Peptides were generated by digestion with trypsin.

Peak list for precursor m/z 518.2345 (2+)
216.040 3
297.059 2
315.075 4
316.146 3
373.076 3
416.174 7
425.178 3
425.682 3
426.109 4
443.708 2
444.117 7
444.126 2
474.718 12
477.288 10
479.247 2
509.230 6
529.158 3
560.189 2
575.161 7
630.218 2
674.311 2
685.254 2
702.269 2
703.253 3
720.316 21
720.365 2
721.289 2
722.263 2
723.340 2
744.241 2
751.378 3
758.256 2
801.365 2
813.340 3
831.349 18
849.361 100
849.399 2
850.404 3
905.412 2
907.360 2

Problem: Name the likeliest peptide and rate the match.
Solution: {"SVEY[Phospho]AMKK": "very high"}

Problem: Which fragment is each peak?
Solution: y4 477.29, y5 720.32, y6 849.36, y6^2 425.18, y7^2 474.72, b3 316.15, b5 630.22, y6-H2O 831.35, y6-H2O^2 416.17, precursor-H2O^2 509.23, Y[Phospho]A internal 315.08, EY[Phospho]A-H2O internal 426.11, EY[Phospho]A internal 444.12, EY[Phospho]AM internal 575.16, Y(ph) immonium 216.04

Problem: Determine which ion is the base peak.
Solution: The ion y6 gives the peak at m/z 849.361; it corresponds to the last 6 residues (EYAMKK), charge 1+.

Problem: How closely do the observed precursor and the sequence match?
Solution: Compared with the calculated m/z (518.2327), the error amounts to +3.5 ppm.

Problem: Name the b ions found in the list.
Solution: b3 and b5.